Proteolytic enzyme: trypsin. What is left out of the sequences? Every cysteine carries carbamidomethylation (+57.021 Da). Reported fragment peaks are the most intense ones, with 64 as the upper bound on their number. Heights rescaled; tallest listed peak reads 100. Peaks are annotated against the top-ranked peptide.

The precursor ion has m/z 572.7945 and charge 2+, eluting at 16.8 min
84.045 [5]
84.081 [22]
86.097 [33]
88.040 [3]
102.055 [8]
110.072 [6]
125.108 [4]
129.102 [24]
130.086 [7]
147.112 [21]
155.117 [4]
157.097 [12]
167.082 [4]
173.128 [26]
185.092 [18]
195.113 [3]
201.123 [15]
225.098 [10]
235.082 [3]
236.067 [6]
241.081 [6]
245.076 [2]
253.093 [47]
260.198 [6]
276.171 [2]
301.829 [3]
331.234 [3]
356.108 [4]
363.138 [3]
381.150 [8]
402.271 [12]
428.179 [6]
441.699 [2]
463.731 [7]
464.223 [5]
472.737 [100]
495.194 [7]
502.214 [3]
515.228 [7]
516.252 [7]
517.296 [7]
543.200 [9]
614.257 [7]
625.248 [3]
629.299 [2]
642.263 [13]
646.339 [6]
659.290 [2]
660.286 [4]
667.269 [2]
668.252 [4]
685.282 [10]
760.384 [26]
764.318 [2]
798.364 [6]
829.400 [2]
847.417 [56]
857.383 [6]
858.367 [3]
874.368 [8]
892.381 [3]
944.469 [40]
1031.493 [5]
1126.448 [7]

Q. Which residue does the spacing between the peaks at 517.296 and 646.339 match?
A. The gap comes to 129.043. The residue that fits is glutamate (E), residue mass 129.043.

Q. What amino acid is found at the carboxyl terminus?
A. The residue is lysine (K).

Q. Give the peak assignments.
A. immonium E-H2O = 84.045 | immonium K-NH3 = 84.081 | immonium L/I = 86.097 | immonium D = 88.040 | immonium E = 102.055 | y1-H2O+ = 129.102 | y1-NH3+ = 130.086 | y1+ = 147.112 | internal SP-CO = 157.097 | internal SP-H2O = 167.082 | a2+ = 173.128 | internal SP = 185.092 | b2+ = 201.123 | internal ED = 245.076 | y2+ = 260.198 | y3+ = 331.234 | y4+ = 402.271 | internal PSNE = 428.179 | y9-H2O++ = 463.731 | y9-NH3++ = 464.223 | y9++ = 472.737 | y10++ = 516.252 | y5+ = 517.296 | internal PSNED = 543.200 | y6+ = 646.339 | y7+ = 760.384 | y8-H2O+ = 829.400 | y8+ = 847.417 | y9+ = 944.469 | y10+ = 1031.493

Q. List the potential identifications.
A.
* LSPSNEDAAIK (0.99)

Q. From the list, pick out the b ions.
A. b2.